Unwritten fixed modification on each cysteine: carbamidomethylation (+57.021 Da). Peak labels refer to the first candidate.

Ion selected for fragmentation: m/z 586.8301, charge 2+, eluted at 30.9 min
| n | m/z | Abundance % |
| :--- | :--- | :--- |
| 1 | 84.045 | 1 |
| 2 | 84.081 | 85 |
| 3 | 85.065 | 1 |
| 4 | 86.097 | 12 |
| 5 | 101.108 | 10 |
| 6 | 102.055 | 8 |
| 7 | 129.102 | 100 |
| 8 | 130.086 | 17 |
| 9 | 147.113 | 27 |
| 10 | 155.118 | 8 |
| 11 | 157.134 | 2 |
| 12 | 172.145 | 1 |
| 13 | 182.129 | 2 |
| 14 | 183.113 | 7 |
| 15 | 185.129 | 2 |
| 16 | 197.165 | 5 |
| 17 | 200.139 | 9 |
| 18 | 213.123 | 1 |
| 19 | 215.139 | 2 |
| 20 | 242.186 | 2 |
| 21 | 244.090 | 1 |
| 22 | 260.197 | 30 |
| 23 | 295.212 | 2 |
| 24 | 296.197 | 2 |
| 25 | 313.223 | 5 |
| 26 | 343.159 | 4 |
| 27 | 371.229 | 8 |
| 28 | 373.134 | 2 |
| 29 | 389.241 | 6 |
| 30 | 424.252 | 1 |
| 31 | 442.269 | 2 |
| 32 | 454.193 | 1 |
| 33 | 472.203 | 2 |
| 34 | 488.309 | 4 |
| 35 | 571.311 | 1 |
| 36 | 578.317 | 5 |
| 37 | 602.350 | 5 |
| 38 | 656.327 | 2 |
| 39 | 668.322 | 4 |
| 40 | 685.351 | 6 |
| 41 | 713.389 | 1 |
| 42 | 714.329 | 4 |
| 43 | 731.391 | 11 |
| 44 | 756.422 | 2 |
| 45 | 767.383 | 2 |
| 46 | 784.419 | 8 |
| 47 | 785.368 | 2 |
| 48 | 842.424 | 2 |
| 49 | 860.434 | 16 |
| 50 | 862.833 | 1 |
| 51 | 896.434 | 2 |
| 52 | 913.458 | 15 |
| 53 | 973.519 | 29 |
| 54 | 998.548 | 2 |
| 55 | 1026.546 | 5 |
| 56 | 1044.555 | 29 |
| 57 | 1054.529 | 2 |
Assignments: 147.113 -> y1 +K, 260.197 -> y2 +L, 389.241 -> y3 +E, 488.309 -> y4 +V, 602.350 -> y5 +N, 731.391 -> y6 +E, 860.434 -> y7 +E, 973.519 -> y8 +L, 1044.555 -> y9 +A, 200.139 -> b2 +KA, 313.223 -> b3 +L, 442.269 -> b4 +E, 571.311 -> b5 +E, 685.351 -> b6 +N, 784.419 -> b7 +V, 913.458 -> b8 +E, 1026.546 -> b9 +L, 129.102 -> y1-H2O, 130.086 -> y1-NH3, 242.186 -> y2-H2O, 371.229 -> y3-H2O, 713.389 -> y6-H2O, 842.424 -> y7-H2O, 182.129 -> b2-H2O, 183.113 -> b2-NH3, 295.212 -> b3-H2O, 296.197 -> b3-NH3, 424.252 -> b4-H2O, 668.322 -> b6-NH3, 896.434 -> b8-NH3, 101.108 -> a1, 172.145 -> a2, 756.422 -> a7, 998.548 -> a9, 578.317 -> p-NH3^2, 157.134 -> int AL-CO, 185.129 -> int AL, 244.090 -> int EN, 343.159 -> int ENV, 373.134 -> int EEN, 472.203 -> int EENV, 84.045 -> imm. E-H2O, 84.081 -> imm. K-NH3, 86.097 -> imm. L/I, 102.055 -> imm. E
Best hit: KALEENVELK, 99%
Precursor error: +0.7 ppm
Intensity explained: 94%
Cleavages seen: 9 of 9
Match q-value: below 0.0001
Precursor neutral mass: 1171.646 Da

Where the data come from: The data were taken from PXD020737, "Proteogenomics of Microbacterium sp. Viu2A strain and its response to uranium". Source organism: Microbacterium sp. The sample: strain: Viu2A. Proteolytic enzyme: trypsin. Data were collected on Q Exactive HF.